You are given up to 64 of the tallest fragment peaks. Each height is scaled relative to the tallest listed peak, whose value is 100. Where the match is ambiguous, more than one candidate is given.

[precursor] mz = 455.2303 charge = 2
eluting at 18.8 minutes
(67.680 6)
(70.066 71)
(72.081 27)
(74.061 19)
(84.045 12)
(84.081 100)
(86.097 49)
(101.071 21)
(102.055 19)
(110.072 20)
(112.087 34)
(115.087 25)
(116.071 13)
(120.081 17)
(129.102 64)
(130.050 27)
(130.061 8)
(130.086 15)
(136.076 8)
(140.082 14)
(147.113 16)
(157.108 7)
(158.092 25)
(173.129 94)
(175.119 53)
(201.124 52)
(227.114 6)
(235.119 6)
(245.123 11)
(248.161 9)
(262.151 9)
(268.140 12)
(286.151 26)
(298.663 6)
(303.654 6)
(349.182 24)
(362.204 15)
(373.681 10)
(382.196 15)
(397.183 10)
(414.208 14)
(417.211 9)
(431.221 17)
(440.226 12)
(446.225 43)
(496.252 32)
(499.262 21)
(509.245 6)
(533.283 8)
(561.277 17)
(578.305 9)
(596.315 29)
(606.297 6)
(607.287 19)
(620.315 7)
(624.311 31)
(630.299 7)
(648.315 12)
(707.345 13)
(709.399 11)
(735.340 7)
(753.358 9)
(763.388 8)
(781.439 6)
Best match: (ac)-SRQFSSR
Certainty: 0.99
Close rivals: none found
PTMs: acetylation on the N-terminus
Elemental formula: C37H60N14O13
Monoisotopic mass: 908.4464 Da
Error: -0.4 ppm
Neutral mass: 908.446 Da
Fragment matches: imm(Q-NH3) = 84.045, imm(Q) = 101.071, a1 = 102.055, imm(R-NH3) = 112.087, imm(F) = 120.081, b1 = 130.050, y1-H2O = 157.108, y1-NH3 = 158.092, y1 = 175.119, y2-NH3 = 245.123, y2 = 262.151, b2-H2O = 268.140, b2 = 286.151, y5-H2O++ = 303.654, y3 = 349.182, y6-NH3++ = 382.196, b3-NH3 = 397.183, b3 = 414.208, prec-H2O++ = 446.225, y4 = 496.252, a4 = 533.283, b4 = 561.277, y5-H2O = 606.297, y5-NH3 = 607.287, a5 = 620.315, y5 = 624.311, b5-H2O = 630.299, b5 = 648.315, a6 = 707.345, b6 = 735.340, y6-NH3 = 763.388

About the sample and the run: Proteins were cut into peptides with trypsin. Spectra were acquired by HCD fragmentation; the instrument was Q Exactive.